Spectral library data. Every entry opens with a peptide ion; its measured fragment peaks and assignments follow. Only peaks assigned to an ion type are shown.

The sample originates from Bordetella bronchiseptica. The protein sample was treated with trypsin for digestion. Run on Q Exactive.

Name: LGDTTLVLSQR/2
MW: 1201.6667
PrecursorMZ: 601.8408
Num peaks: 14
101.07 34 imm(Q)
143.12 48 a2+
171.11 38 b2+
175.12 100 y1+
286.14 43 b3+
373.18 25 y3-NH3+
390.21 52 y3+
470.22 24 b5-H2O+
503.29 82 y4+
715.45 84 y6+
816.48 54 y7+
917.54 29 y8+
1032.57 24 y9+
1089.60 30 y10+
Probability: 0.99